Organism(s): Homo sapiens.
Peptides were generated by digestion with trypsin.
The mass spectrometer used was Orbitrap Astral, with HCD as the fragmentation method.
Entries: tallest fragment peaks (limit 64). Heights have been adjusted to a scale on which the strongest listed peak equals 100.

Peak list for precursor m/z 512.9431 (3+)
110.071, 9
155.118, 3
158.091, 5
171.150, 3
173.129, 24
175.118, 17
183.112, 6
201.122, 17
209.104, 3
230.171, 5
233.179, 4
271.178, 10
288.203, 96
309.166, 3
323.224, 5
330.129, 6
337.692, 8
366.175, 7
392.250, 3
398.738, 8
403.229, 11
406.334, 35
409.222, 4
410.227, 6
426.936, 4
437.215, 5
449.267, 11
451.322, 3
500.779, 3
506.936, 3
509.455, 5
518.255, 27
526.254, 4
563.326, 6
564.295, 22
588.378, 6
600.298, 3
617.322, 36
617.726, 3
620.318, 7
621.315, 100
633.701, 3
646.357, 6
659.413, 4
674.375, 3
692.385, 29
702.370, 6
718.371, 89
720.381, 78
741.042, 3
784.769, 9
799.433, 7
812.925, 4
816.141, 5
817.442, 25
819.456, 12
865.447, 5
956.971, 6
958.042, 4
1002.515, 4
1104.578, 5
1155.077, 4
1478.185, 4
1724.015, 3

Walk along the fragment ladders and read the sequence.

The precursor appears at m/z 512.9431 with charge 3+; its neutral mass is 1535.807 Da.

Reading the y ions from the C-terminus, with water plus a proton (19.018) as the start:
y1 175.118: +156.100 = R
y2 288.203: +113.085 = L/I
y3 403.229: +115.026 = D
y4 518.255: +115.026 = D
y5 617.322: +99.067 = V
y6 718.371: +101.049 = T
y7 817.442: +99.071 = V
Difference between MH+ and the last y ion: 719.37 = a stretch of undetermined residues

From a start of one proton (1.007), the b ions read from the N-terminal end:
b1 392.250: +391.243 = S with the terminal +304.21
b2 449.267: +57.017 = G
b3 564.295: +115.028 = D
b4 621.315: +57.020 = G
b5 720.381: +99.066 = V
b6 819.456: +99.075 = V

The peptide matched here is [TMTpro]-SGDGVVTVDDLR; its mass is calculated as 1535.812 Da. The steps do not tell L from I, so the letters chosen there are not shown by the ladders.

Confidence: 0.99
Fragment assignments:
158.091,y1-NH3
173.129,internal VT-CO
175.118,y1
183.112,internal VT-H2O
201.122,internal VT
271.178,y2-NH3
288.203,y2
309.166,y5++
330.129,internal VDD
392.250,b1
403.229,y3
409.222,y7++
449.267,b2
506.936,precursor-H2O+++
518.255,y4
564.295,b3
600.298,y5-NH3
617.322,y5
621.315,b4
692.385,a5
702.370,b5-H2O
718.371,y6
720.381,b5
799.433,y7-H2O
817.442,y7
819.456,b6